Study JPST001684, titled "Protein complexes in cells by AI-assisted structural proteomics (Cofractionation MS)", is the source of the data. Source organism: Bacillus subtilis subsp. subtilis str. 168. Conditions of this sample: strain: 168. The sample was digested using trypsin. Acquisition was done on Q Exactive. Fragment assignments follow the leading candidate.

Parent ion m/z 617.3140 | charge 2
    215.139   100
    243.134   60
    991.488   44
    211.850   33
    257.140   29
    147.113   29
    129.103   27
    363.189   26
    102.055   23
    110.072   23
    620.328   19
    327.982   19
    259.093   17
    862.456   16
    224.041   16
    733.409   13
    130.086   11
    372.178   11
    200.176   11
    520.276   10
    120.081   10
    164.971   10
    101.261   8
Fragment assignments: y(1) (147.11), y(3) (363.19), y(6) (620.33), y(7) (733.41), y(8) (862.46), y(9) (991.49), b(2) (243.13), b(3) (372.18), y(1)-H2O (129.10), y(1)-NH3 (130.09), a(2) (215.14), internal-EE (259.09), imm E (102.06)
Match: LEEELSAVSEK
Est. probability: 99%
PTMs: none; Theoretical neutral mass: 1232.6136 Da; Precursor mass error: -0.1 ppm; Intensity explained: 70%; Bond coverage: 6 of 10; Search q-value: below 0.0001; Protein match: Chromosome partition protein Smc (smc, P51834); Residues: 773-783; Protein's organism: Bacillus subtilis